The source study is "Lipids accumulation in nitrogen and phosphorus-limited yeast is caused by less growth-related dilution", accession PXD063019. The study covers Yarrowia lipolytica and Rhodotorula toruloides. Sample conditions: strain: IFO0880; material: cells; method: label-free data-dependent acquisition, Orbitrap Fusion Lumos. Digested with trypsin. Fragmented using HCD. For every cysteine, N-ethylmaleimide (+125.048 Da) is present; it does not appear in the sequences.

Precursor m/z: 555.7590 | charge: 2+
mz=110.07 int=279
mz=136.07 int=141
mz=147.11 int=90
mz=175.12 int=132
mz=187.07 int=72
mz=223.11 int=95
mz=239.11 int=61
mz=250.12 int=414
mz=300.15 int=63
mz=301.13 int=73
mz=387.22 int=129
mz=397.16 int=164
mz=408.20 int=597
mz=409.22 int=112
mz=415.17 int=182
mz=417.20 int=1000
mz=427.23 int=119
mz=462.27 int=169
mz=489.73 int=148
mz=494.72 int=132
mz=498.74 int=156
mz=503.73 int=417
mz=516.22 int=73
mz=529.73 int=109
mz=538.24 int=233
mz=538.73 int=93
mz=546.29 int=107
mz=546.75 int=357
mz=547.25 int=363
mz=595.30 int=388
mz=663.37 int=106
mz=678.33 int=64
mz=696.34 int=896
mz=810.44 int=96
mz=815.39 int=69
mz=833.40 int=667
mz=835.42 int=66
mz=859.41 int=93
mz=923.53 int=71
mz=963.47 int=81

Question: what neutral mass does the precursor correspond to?
The value is 1109.503 Da, the product of (m/z − 1.00728) and 2.

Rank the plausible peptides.
NYHTWAYR
Estimated probability: 0.99

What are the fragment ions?
175.12 = y1, 409.22 = y3, 595.30 = y4, 696.34 = y5, 833.40 = y6, 417.20 = y6++, 498.74 = y7++, 415.17 = b3, 516.22 = b4, 678.33 = y5-H2O, 815.39 = y6-H2O, 408.20 = y6-H2O++, 489.73 = y7-H2O++, 397.16 = b3-H2O, 250.12 = a2, 546.75 = prec-H2O++, 547.25 = prec-NH3++, 239.11 = internal HT, 301.13 = internal YH, 110.07 = imm. H, 136.07 = imm. Y